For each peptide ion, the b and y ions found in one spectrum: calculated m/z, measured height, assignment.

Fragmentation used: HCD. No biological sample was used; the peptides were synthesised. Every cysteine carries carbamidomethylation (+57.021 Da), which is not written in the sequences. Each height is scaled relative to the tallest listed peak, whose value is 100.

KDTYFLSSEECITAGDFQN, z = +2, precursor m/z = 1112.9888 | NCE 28
133.061 18 y1+
244.129 27 b2+
261.119 93 y2+
408.188 64 y3+
508.240 29 b4+
580.236 27 y5+
651.273 50 y6+
655.309 45 b5+
752.321 68 y7+
768.393 100 b6+
855.425 46 b7+
909.399 15 b16++
942.457 21 b8+
1071.499 27 b9+
1200.542 39 b10+
1360.573 28 b11+
1473.657 36 b12+

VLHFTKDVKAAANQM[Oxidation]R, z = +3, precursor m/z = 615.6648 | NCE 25
175.119 4 y1+
213.160 8 b2+
318.150 1 y5++
322.154 1 y2+
350.219 40 b3+
353.669 2 y6++
389.187 1 y7++
421.232 5 b7++
450.213 3 y3+
453.235 14 y8++
470.766 19 b8++
497.287 8 b4+
502.769 100 y9++
534.814 34 b9++
560.282 5 y10++
564.256 12 y4+
570.332 24 b10++
598.335 4 b5+
605.851 20 b11++
624.330 8 y11++
635.293 21 y5+
641.369 9 b12++
674.854 23 y12++
698.391 2 b13++
706.330 27 y6+
726.430 3 b6+
748.388 55 y13++
777.367 42 y7+
816.917 39 y14++
841.457 40 b7+
873.459 2 y15++
905.462 4 y8+
940.525 8 b8+
1004.531 1 y9+

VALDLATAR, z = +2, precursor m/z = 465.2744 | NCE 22
171.113 75 b2+
175.119 2 y1+
246.156 3 y2+
266.166 1 y5++
284.197 14 b3+
323.680 1 y6++
347.204 15 y3+
380.222 29 y7++
399.224 19 b4+
415.740 5 y8++
418.241 43 y4+
512.308 7 b5+
531.325 35 y5+
583.345 3 b6+
646.352 70 y6+
684.393 1 b7+
755.430 1 b8+
759.436 100 y7+
830.473 29 y8+

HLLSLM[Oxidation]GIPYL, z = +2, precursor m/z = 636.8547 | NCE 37
132.102 38 y1+
251.150 59 b2+
295.165 79 y2+
364.234 21 b3+
392.218 100 y3+
564.350 34 b5+
711.386 16 b6+
768.407 54 b7+
881.491 21 b8+

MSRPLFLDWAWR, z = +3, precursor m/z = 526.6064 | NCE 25
175.119 7 y1+
216.621 1 y3++
219.080 2 b2+
293.163 3 b5++
309.661 14 y4++
361.198 28 y2+
366.697 23 b6++
367.174 7 y5++
375.181 6 b3+
423.239 22 b7++
423.716 7 y6++
432.235 68 y3+
472.234 1 b4+
480.752 18 b8++
497.251 1 y7++
573.792 7 b9++
585.318 35 b5+
602.319 2 y9++
609.310 4 b10++
618.315 72 y4+
680.370 4 y10++
723.886 35 y11++
732.386 100 b6+
733.342 98 y5+
845.470 18 b7+
846.426 18 y6+
960.497 38 b8+
993.494 2 y7+
1146.576 1 b9+
1217.614 1 b10+

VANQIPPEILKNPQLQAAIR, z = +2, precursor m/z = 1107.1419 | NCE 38
171.113 16 b2+
175.119 33 y1+
285.156 41 b3+
413.214 70 b4+
526.298 10 b5+
844.496 84 y15++
896.531 100 y8+
1010.574 64 y9+
1138.669 50 y10+
1251.753 19 y11+
1590.933 16 y14+
1687.985 96 y15+